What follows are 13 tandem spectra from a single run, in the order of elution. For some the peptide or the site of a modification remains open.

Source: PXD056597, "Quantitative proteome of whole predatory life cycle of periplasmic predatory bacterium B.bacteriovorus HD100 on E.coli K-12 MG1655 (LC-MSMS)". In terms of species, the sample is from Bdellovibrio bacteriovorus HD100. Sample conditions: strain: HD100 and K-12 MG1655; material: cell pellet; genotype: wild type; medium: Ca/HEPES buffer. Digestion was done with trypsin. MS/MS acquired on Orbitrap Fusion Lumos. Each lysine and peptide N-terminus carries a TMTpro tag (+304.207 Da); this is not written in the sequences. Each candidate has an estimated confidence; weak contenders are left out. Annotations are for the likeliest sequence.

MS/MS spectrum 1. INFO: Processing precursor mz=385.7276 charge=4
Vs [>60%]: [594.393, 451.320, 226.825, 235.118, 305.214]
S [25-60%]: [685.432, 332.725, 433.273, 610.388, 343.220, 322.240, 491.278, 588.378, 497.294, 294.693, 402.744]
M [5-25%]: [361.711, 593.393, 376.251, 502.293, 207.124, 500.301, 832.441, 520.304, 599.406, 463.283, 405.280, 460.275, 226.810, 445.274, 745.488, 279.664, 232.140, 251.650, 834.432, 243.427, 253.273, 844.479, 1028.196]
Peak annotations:
| m/z | ion |
|---|---|
| 294.693 | y2++ |
| 305.214 | intact tag |
| 343.220 | y3++ |
| 405.280 | a1 |
| 433.273 | b1 |
| 451.320 | y1 |
| 460.275 | y5++ |
| 502.293 | b2-H2O |
| 520.304 | b2 |
| 588.378 | y2 |
| 685.432 | y3 |
Best hit: QSTPHPHK, fairly confident
Mods: only the fixed ones; Explained intensity: 37%; Source protein: Phospholipase D family protein (Bd1516, Q6MMV7); Protein positions: 79-86; Measured neutral mass: 1538.881 Da

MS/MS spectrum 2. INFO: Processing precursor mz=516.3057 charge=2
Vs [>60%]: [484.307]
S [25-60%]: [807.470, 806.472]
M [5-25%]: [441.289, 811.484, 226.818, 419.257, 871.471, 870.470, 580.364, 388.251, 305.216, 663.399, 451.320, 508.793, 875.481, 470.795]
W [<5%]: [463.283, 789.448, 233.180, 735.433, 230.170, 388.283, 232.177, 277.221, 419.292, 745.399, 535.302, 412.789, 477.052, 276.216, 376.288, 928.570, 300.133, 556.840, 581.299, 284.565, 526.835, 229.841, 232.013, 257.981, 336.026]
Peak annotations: -
Best hit: unknown
Measured neutral mass: 1030.597 Da

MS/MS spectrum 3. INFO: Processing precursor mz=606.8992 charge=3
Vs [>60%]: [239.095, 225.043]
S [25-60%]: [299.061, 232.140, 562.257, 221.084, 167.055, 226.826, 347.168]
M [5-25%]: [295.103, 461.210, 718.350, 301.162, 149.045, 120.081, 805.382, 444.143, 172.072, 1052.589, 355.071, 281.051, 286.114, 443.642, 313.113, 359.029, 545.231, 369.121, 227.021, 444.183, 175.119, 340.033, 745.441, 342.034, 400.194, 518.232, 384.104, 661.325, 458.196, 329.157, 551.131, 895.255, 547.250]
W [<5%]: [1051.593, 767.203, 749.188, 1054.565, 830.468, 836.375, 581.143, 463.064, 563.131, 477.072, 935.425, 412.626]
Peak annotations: -
Best hit: no confident match
Measured neutral mass: 1817.676 Da

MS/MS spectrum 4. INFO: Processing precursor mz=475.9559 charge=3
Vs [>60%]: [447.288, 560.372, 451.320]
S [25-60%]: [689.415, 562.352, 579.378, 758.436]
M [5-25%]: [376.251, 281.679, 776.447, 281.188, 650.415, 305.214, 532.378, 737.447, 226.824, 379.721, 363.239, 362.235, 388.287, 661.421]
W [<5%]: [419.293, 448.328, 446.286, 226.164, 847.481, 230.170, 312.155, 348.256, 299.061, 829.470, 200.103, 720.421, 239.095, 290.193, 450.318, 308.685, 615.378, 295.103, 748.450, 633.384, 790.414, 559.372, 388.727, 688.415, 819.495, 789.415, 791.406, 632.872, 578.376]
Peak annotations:
| m/z | ion |
|---|---|
| 200.103 | internal-AQ |
| 226.164 | y1++ |
| 281.679 | y2-NH3++ |
| 290.193 | y2++ |
| 305.214 | intact tag |
| 348.256 | a1 |
| 376.251 | b1 |
| 419.293 | a2 |
| 447.288 | b2 |
| 451.320 | y1 |
| 532.378 | a3 |
| 560.372 | b3 |
| 562.352 | y2-NH3 |
| 579.378 | y2 |
| 633.384 | y3-NH3 |
| 650.415 | y3 |
| 661.421 | a4 |
| 689.415 | b4 |
| 720.421 | y4-NH3 |
| 737.447 | y4 |
| 748.450 | a5 |
| 758.436 | b5-H2O |
| 776.447 | b5 |
| 819.495 | a6 |
| 829.470 | b6-H2O |
| 847.481 | b6 |
Best hit: AALESAQK, confident
Mods: only the fixed ones; Explained intensity: 86%; Source protein: Uncharacterized protein (Bd2058, Q6MLF3); Protein positions: 212-219; Measured neutral mass: 1424.846 Da

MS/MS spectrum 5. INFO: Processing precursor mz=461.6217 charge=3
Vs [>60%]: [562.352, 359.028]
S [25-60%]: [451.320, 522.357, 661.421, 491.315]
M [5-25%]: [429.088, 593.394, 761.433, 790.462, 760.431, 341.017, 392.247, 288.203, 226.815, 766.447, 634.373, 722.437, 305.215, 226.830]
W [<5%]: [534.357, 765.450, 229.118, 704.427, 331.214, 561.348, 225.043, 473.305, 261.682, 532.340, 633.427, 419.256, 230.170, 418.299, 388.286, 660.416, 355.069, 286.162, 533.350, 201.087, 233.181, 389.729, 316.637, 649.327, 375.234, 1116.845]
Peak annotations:
| m/z | ion |
|---|---|
| 201.087 | internal-EA |
| 229.118 | internal-VE |
| 261.682 | y2++ |
| 305.215 | intact tag |
| 392.247 | b1 |
| 451.320 | y1 |
| 473.305 | b2-H2O |
| 491.315 | b2 |
| 522.357 | y2 |
| 534.357 | a3 |
| 562.352 | b3 |
| 593.394 | y3 |
| 633.427 | a4 |
| 661.421 | b4 |
| 704.427 | y4-H2O |
| 722.437 | y4 |
| 790.462 | b5 |
Best hit: SVAVEAAK, confident
Mods: only the fixed ones; Explained intensity: 59%; Source protein: Succinate-semialdehyde dehydrogenase (NADP+) (gabD, Q6MLS9); Protein positions: 215-222; Measured neutral mass: 1381.843 Da

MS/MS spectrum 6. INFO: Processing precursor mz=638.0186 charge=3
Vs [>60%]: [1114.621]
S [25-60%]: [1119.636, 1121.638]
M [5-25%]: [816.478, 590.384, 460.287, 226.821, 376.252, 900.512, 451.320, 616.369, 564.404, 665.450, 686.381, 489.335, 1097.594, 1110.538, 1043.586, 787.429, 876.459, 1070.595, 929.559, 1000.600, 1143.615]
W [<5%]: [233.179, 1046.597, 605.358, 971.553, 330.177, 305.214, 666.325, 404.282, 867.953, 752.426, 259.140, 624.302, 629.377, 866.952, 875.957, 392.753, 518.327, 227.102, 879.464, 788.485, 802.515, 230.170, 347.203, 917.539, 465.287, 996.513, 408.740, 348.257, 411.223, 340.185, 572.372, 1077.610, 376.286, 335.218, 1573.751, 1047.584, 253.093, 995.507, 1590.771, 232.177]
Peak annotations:
| m/z | ion |
|---|---|
| 305.214 | intact tag |
| 376.286 | a1 |
| 392.753 | y4-H2O++ |
| 404.282 | b1 |
| 451.320 | y1 |
| 518.327 | b2 |
| 564.404 | y2 |
| 605.358 | b3 |
| 624.302 | b8++ |
| 665.450 | y3 |
| 752.426 | b4 |
| 802.515 | y4 |
| 900.512 | y5-NH3 |
| 917.539 | y5 |
| 995.507 | b6 |
| 1110.538 | b7 |
Best hit: VNSFNEDHTLK, confident
Mods: only the fixed ones; Explained intensity: 17%; Source protein: Uncharacterized protein (Bd2429, Q6MKG4); Protein positions: 755-765; Measured neutral mass: 1911.034 Da

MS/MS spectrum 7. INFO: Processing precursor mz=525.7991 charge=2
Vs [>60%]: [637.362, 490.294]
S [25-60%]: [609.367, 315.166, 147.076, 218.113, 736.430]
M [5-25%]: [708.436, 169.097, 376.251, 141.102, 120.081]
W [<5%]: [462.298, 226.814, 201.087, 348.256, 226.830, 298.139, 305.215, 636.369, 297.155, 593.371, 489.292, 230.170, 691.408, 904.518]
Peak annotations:
| m/z | ion |
|---|---|
| 120.081 | Imm-F |
| 141.102 | internal-PA-CO |
| 147.076 | y1 |
| 169.097 | internal-PA |
| 201.087 | y2-NH3 |
| 218.113 | y2 |
| 297.155 | y3-H2O |
| 298.139 | y3-NH3 |
| 305.215 | intact tag |
| 315.166 | y3 |
| 348.256 | a1 |
| 376.251 | b1 |
| 462.298 | a2 |
| 490.294 | b2 |
| 609.367 | a3 |
| 637.362 | b3 |
| 708.436 | a4 |
| 736.430 | b4 |
| 904.518 | b6 |
Best hit: ANFVPAQ, confident
Mods: only the fixed ones; Explained intensity: 97%; Source protein: Peptidoglycan-associated lipoprotein (pal, Q6MQ51); Protein positions: 162-168; Measured neutral mass: 1049.584 Da

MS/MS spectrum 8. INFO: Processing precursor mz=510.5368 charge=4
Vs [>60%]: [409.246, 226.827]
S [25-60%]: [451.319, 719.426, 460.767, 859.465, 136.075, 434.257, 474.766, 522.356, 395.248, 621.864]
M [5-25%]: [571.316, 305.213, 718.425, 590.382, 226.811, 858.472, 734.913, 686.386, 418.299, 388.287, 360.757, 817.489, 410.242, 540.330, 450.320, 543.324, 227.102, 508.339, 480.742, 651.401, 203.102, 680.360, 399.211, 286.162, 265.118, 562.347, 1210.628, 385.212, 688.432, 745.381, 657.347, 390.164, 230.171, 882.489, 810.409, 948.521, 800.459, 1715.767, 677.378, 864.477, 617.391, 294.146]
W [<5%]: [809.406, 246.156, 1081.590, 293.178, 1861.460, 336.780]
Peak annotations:
| m/z | ion |
|---|---|
| 136.075 | Imm-Y |
| 286.162 | b2++ |
| 305.213 | intact tag |
| 360.757 | y3++ |
| 390.164 | internal-PEY |
| 399.211 | b4++ |
| 434.257 | b1 |
| 451.319 | y1 |
| 480.742 | b5++ |
| 540.330 | y6++ |
| 543.324 | a2 |
| 571.316 | b2 |
| 621.864 | y7++ |
| 677.378 | y8-H2O++ |
| 686.386 | y8++ |
| 734.913 | y9++ |
Best hit: EHPEYMVELRK, confident
Mods: only the fixed ones; Explained intensity: 30%; Source protein: Protein RecA (recA, P62212); Protein positions: 321-331; Measured neutral mass: 2038.118 Da

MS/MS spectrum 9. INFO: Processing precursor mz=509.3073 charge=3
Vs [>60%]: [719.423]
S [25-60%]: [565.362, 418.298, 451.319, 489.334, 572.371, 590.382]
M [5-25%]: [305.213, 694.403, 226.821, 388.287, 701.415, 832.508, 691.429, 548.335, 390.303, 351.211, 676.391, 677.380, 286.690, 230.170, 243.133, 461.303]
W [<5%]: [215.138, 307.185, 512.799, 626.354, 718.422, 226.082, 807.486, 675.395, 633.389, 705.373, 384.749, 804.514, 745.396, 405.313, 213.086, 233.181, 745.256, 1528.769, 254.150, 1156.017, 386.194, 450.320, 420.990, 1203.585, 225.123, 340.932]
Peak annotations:
| m/z | ion |
|---|---|
| 215.138 | internal-EL-CO |
| 225.123 | internal-EL-H2O |
| 243.133 | internal-EL |
| 305.213 | intact tag |
| 390.303 | a1 |
| 418.298 | b1 |
| 451.319 | y1 |
| 489.334 | b2 |
| 548.335 | y2-NH3 |
| 565.362 | y2 |
| 572.371 | b3-H2O |
| 590.382 | b3 |
| 676.391 | y3-H2O |
| 677.380 | y3-NH3 |
| 691.429 | a4 |
| 694.403 | y3 |
| 701.415 | b4-H2O |
| 719.423 | b4 |
| 804.514 | a5 |
| 807.486 | y4 |
| 832.508 | b5 |
Best hit: IATELENK, confident
Mods: only the fixed ones; Explained intensity: 80%; Source protein: Two-component response regulator (Bd2402, Q6MKI8); Protein positions: 410-417; Measured neutral mass: 1524.900 Da

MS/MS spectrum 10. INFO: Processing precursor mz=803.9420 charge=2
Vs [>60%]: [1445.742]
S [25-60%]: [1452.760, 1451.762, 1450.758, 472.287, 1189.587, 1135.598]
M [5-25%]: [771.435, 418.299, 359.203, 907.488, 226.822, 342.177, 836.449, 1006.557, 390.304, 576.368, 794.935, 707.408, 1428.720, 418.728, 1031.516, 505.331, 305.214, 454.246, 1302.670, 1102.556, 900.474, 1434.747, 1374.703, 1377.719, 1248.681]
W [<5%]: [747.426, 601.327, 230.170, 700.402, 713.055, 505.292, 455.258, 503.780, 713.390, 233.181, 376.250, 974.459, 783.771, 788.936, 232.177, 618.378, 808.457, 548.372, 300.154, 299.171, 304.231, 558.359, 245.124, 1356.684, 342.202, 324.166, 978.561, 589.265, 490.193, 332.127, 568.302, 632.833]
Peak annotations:
| m/z | ion |
|---|---|
| 245.124 | y2-NH3 |
| 300.154 | internal-EAV |
| 305.214 | intact tag |
| 332.127 | internal-AME |
| 342.177 | y3-NH3 |
| 342.202 | internal-VEI |
| 359.203 | y3 |
| 390.304 | a1 |
| 418.299 | b1 |
| 455.258 | y4-NH3 |
| 472.287 | y4 |
| 505.331 | b2 |
| 548.372 | a3 |
| 558.359 | b3-H2O |
| 576.368 | b3 |
| 601.327 | y5 |
| 700.402 | y6 |
| 707.408 | b4 |
| 771.435 | y7 |
| 794.935 | prec-H2O++ |
| 808.457 | a5 |
| 836.449 | b5 |
| 900.474 | y8 |
| 907.488 | b6 |
| 978.561 | a7 |
| 1006.557 | b7 |
| 1031.516 | y9 |
| 1102.556 | y10 |
| 1135.598 | b8 |
| 1189.587 | y11 |
| 1248.681 | b9 |
Best hit: LSAMEAVEIPSR, confident
Mods: only the fixed ones; Explained intensity: 48%; Source protein: Dipeptidyl anminopeptidase (Bd2519, Q6MK90); Protein positions: 378-389; Measured neutral mass: 1605.869 Da

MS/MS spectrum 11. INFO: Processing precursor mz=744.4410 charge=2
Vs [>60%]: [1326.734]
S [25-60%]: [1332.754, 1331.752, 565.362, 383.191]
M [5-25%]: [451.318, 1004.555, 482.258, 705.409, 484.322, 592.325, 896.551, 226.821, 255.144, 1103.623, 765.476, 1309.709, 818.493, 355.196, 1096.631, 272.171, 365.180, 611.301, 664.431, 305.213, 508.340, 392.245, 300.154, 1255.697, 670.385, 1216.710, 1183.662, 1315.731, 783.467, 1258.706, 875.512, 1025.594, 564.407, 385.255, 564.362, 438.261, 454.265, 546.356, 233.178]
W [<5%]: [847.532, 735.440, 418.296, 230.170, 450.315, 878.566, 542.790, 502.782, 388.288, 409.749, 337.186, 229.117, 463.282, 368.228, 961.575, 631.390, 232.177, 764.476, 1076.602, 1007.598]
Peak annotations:
| m/z | ion |
|---|---|
| 255.144 | y2-NH3 |
| 272.171 | y2 |
| 300.154 | internal-IGE |
| 305.213 | intact tag |
| 368.228 | y3-NH3 |
| 385.255 | y3 |
| 392.245 | b1 |
| 463.282 | b2 |
| 484.322 | y4 |
| 592.325 | b3 |
| 670.385 | y6 |
| 705.409 | b4 |
| 735.440 | prec-H2O++ |
| 783.467 | y7 |
| 818.493 | b5 |
| 875.512 | b6 |
| 896.551 | y8 |
| 1004.555 | b7 |
| 1025.594 | y9 |
| 1096.631 | y10 |
| 1103.623 | b8 |
| 1216.710 | b9 |
Best hit: SAEIIGEVLPR, confident
Mods: only the fixed ones; Explained intensity: 31%; Source protein: Selenide, water dikinase (selD, Q6MK42); Protein positions: 331-341; Measured neutral mass: 1486.867 Da

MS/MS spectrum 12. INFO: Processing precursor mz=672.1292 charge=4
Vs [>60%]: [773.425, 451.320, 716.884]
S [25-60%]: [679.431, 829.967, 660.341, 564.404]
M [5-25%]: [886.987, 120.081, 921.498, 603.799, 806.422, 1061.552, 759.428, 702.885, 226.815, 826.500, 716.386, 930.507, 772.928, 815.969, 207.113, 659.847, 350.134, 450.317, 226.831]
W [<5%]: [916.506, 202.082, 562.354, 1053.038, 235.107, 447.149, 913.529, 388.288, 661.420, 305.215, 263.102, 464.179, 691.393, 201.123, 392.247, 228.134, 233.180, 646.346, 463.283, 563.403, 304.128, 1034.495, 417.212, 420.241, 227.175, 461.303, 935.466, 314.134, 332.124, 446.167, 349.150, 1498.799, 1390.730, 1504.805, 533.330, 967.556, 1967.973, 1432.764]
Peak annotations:
| m/z | ion |
|---|---|
| 120.081 | Imm-F |
| 202.082 | internal-NS |
| 207.113 | internal-SF-CO |
| 227.175 | internal-II |
| 228.134 | internal-LN |
| 235.107 | internal-SF |
| 263.102 | internal-FD |
| 305.215 | intact tag |
| 332.124 | internal-SFD-H2O |
| 349.150 | internal-NSF |
| 350.134 | internal-SFD |
| 392.247 | b1 |
| 451.320 | y1 |
| 463.283 | b2 |
| 464.179 | internal-NSFD |
| 562.354 | b3 |
| 564.404 | y2 |
| 603.799 | b8++ |
| 660.341 | b9++ |
| 661.420 | y3-H2O |
| 679.431 | y3 |
| 691.393 | b4 |
| 716.884 | b10++ |
| 773.425 | b11++ |
| 806.422 | b5 |
| 826.500 | y4 |
| 829.967 | b12++ |
| 886.987 | b13++ |
| 913.529 | y5 |
| 921.498 | b14-H2O++ |
| 930.507 | b14++ |
| 935.466 | b6 |
| 1053.038 | b16-NH3++ |
| 1061.552 | b16++ |
| 1432.764 | b10 |
Best hit: SAVEDERDIILLNSFDIK, confident
Mods: only the fixed ones; Explained intensity: 84%; Source protein: Uncharacterized protein (Bd1687, Q6MME7); Protein positions: 48-65; Measured neutral mass: 2684.488 Da

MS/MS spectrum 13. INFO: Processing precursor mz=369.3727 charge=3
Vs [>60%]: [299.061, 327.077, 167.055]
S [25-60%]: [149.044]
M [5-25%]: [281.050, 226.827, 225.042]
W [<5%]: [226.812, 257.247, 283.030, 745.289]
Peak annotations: -
Best hit: no confident match
Measured neutral mass: 1105.096 Da